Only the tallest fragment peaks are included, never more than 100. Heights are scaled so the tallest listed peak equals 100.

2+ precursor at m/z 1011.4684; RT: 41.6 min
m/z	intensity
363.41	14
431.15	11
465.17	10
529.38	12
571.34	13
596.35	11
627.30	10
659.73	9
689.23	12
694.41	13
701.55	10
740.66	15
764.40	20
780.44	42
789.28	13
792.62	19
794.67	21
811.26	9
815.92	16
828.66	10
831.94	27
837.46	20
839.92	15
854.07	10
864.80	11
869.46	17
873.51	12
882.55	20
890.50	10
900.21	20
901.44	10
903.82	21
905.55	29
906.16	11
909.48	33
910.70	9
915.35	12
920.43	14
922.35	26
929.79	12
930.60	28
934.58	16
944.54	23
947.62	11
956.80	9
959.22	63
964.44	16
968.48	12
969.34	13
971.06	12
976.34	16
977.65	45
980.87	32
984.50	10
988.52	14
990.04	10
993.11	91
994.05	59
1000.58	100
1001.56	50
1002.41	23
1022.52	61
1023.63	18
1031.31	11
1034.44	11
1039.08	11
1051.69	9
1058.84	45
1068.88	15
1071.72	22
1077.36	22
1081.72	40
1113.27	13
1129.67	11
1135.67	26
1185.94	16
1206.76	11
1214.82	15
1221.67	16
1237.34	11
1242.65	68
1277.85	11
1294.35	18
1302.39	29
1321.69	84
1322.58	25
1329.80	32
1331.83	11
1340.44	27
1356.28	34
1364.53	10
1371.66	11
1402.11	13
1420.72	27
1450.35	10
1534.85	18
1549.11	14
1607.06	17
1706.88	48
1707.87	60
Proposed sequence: ELDMLVDAILESM(+15.99)ETPEA - 0.99
Molecular formula: C85H140N18O34S2 | Mass error: +0.1 ppm | Intensity explained: 32% | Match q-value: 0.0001 | Protein: FprA family A-type flavoprotein (B2M23_14785, A0AAC9QWE3) | Protein positions: 390-407 | Observed mass: 2020.922 Da | Order taken from the database: E1-L5, M13-T15, P16-A18
Fragment annotation:
  780.44 y7
  909.48 y8 +E
  1022.52 y9 +L
  1135.67 y10 +I
  1206.76 y11 +A
  1321.69 y12 +D
  1420.72 y13 +V
  701.55 b6
  1000.58 b9 +DAI
  1242.65 b11 +LE
  1329.80 b12 +S
  1706.88 b15 +M(+15.99)ET
  869.46 b8-H2O
  1001.56 b9+i
  1023.63 y9+i
  1322.58 y12+i
  1707.87 b15+i

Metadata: Sample source (organism): Eubacterium limosum. Sample conditions: strain: ATCC 8486; genome: CP019962.1; material: cells; treatment: gamma-butyrobetaine as growth substrate; dose: 50 mM; medium: defined anaerobic low salt medium. Proteins were digested with trypsin. For these measurements the instrument was Orbitrap Fusion. Fragment tolerance: 0.5 m/z.